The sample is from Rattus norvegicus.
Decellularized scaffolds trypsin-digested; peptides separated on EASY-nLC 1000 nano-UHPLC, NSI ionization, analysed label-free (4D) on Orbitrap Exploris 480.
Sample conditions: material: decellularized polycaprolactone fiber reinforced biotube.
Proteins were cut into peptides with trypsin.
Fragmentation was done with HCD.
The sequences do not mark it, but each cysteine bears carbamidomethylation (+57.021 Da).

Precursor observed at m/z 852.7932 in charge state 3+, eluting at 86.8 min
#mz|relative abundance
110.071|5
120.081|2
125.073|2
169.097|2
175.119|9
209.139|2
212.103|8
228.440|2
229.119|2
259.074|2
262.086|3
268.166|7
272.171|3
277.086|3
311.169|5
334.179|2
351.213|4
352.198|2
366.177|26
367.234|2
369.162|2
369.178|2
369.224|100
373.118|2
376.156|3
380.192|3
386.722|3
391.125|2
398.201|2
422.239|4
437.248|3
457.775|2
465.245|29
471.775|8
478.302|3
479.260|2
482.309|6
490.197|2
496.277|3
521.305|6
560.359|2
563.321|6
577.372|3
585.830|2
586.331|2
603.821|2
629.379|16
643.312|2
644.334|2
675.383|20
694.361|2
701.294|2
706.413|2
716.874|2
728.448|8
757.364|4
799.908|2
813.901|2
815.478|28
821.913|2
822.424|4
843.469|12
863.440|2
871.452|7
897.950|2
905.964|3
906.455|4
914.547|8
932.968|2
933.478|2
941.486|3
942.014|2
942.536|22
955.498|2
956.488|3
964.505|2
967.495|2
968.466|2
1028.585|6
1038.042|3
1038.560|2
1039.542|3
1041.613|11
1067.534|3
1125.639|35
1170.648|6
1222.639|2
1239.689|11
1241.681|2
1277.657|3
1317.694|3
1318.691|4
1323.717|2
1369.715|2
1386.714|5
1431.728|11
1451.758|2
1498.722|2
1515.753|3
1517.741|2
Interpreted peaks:
175.119 → y1+ +R
272.171 → y2+ +P
369.224 → y3+ +P
482.309 → y4+ +I
629.379 → y5+ +F
728.448 → y6+ +V
815.478 → y7+ +S
914.547 → y8+ +V
457.775 → y8++
1028.585 → y9+ +N
1125.639 → y10+ +P
563.321 → y10++
1239.689 → y11+ +N
1386.714 → y12+ +M[+15.9949]
1515.753 → y13+ +E
941.486 → y17++
229.119 → b2+ +DL
366.177 → b3+ +H
465.245 → b4+ +V
675.383 → b6+ +PI
386.722 → b7++ +P
843.469 → b8+ +A
422.239 → b8++
942.536 → b9+ +V
471.775 → b9++
1041.613 → b10+ +V
521.305 → b10++
1170.648 → b11+ +E
585.830 → b11++
1317.694 → b12+ +M[+15.9949]
1431.728 → b13+ +N
821.913 → b15++ +PN
871.452 → b16++ +V
964.505 → b18++ +SV
1038.042 → b19++ +F
351.213 → y3-H2O+
352.198 → y3-NH3+
1222.639 → y11-NH3+
1369.715 → y12-NH3+
1451.758 → y13-CH4SO+
1498.722 → y13-NH3+
932.968 → y17-NH3++
905.964 → b17-H2O++
906.455 → b17-NH3++
955.498 → b18-H2O++
437.248 → a4+
169.097 → internal PA
212.103 → internal NP
259.074 → internal EM[+15.9949]-H2O
262.086 → internal M[+15.9949]N
268.166 → internal PAV
277.086 → internal EM[+15.9949]
311.169 → internal PNV
367.234 → internal PAVV
373.118 → internal EM[+15.9949]N-H2O
376.156 → internal VEM[+15.9949]
391.125 → internal EM[+15.9949]N
398.201 → internal PNVS
478.302 → internal PIPAV
490.197 → internal VEM[+15.9949]N
496.277 → internal PAVVE
577.372 → internal PIPAVV
643.312 → internal PAVVEM[+15.9949]
110.071 → immonium H
120.081 → immonium F
586.331 → b11++ 13C
933.478 → y17-NH3++ 13C
1318.691 → b12+ 13C
Hits:
1. DLHVPIPAVVEM[+15.9949]NPNVSVFIPPR: secure, 99%
Monoisotopic mass: 2555.3570 Da
Error: +0.3 ppm
Bond coverage: 20 of 22
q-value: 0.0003